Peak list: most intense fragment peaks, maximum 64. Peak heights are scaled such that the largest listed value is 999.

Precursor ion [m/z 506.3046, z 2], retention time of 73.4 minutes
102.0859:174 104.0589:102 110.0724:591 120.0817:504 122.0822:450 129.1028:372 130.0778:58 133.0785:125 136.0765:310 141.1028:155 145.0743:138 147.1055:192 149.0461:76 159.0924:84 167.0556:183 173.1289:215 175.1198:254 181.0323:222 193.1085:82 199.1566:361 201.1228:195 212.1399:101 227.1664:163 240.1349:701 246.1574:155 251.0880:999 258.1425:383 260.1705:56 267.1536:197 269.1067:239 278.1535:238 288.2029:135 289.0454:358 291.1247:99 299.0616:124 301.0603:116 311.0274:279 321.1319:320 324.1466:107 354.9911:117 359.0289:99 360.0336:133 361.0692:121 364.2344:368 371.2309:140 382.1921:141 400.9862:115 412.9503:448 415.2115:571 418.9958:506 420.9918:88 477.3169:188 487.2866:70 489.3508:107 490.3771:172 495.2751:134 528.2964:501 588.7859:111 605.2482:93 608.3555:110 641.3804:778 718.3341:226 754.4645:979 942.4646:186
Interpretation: GSIIILHMK (near certain)
Monoisotopic mass: 1010.5947 Da | Intensity explained: 38% | Bond coverage: 5 of 8 | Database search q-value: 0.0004 | Neutral mass: 1010.595 Da | Residues whose order the peaks leave open: G1-I3, M8-K9
Ion assignments: 754.46 = y6 | 641.38 = y5 | 240.13 = b3-H2O | 110.07 = imm(H) | 415.21 = y3 | 528.30 = y4 | 258.14 = b3 | 129.10 = y1-H2O | 364.23 = ILH internal | 278.15 = y2 | 477.32 = IILH internal | 382.19 = LHM internal | 371.23 = b4 | 495.28 = ILHM internal

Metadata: The sample was prepared from Paramecium tetraurelia. Sample conditions: material: whole-cell extract; time: beginning of sexual cycle (meiosis); medium: WGP medium, then starved; extract: anti-FLAG immunoprecipitate. Peptides were generated by digestion with trypsin. Acquisition was done on Q Exactive.